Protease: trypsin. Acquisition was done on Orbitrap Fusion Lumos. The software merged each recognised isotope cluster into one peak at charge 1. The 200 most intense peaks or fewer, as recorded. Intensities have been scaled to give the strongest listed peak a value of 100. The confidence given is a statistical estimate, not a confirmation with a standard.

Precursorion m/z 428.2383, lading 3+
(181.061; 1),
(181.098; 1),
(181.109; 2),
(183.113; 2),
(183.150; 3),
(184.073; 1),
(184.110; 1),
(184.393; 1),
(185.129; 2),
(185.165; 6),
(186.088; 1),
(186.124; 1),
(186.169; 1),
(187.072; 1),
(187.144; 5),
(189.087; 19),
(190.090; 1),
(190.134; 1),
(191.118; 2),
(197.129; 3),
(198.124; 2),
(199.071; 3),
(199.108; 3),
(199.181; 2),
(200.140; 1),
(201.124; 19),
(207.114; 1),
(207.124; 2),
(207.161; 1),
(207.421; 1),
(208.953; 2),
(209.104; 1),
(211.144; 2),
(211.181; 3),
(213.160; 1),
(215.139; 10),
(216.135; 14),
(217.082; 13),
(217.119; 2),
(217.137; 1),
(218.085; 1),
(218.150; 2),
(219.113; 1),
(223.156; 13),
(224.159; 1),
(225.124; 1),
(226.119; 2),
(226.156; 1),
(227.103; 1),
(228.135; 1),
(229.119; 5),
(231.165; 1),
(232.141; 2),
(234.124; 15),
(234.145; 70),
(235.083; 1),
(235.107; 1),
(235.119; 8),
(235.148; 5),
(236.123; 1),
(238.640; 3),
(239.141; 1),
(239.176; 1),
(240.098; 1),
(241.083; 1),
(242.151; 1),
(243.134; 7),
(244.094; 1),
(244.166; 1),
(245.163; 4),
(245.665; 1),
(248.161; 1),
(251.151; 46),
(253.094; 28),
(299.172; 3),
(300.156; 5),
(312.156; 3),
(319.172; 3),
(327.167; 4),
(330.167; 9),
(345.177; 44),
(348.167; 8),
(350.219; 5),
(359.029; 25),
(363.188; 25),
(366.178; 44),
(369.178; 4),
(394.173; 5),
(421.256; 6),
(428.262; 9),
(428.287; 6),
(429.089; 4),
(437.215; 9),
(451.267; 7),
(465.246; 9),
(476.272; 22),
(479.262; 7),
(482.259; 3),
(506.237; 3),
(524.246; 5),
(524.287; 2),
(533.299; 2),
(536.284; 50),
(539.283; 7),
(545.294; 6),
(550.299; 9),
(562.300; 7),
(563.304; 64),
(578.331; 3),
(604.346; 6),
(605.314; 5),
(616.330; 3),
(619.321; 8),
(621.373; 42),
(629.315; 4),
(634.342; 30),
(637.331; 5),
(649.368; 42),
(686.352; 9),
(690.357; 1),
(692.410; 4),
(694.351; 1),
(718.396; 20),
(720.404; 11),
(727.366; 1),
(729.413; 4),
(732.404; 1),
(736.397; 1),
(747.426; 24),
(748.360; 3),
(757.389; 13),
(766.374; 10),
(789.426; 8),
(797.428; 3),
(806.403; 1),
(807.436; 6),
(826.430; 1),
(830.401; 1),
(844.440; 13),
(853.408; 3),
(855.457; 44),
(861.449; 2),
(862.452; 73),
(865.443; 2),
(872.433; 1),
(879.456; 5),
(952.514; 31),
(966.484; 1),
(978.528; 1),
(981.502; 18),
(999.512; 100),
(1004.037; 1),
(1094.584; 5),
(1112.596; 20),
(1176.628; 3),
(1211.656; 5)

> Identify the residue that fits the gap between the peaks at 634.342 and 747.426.
The residue matching the gap of 113.084 is leucine or isoleucine (L/I), residue mass 113.084.

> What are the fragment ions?
y2: 234.145
y3: 363.188
y4: 476.272
y4^2+: 238.640
y5: 563.304
y6: 634.342
y7: 747.426
y8: 862.452
y9: 999.512
y10: 1112.596
y11: 1211.656
b4: 421.256
b5: 536.284
b6: 649.368
b7: 720.404
b8: 807.436
y2-H2O: 216.135
y2-NH3: 217.119
y3-H2O: 345.177
y5-H2O: 545.294
y6-H2O: 616.330
y7-H2O: 729.413
y8-H2O: 844.440
y9-H2O: 981.502
y10-H2O: 1094.584
b8-H2O: 789.426
a6: 621.373
a7: 692.410
SL-H2O internal: 183.113
LA internal: 185.129
VI-CO internal: 185.165
ES-CO internal: 189.087
ES-H2O internal: 199.071
SL internal: 201.124
VI internal: 213.160
LE-CO internal: 215.139
ES internal: 217.082
IH-CO internal: 223.156
LE-H2O internal: 225.124
DL internal: 229.119
LE internal: 243.134
IH internal: 251.151
HD internal: 253.094
DLA internal: 300.156
SLE-H2O internal: 312.156
SLE internal: 330.167
VIH internal: 350.219
IHD internal: 366.178
HDLA internal: 437.215
VIHD internal: 465.246
IHDL internal: 479.262
VI-CO internal 13C: 186.169
ES-CO internal 13C: 190.090
y2-H2O 13C: 217.137
ES internal 13C: 218.085
IH-CO internal 13C: 224.159
y4^2+ 13C: 239.141

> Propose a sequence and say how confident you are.
* AVIHDLASLESK [confident]

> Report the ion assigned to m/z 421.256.
The peak at m/z 421.256 belongs to b4, i.e. the first 4 residues (AVIH), charge 1+.

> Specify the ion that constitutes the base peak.
m/z: 999.512 | Ion: y9 | Description: the last 9 residues (HDLASLESK), charge 1+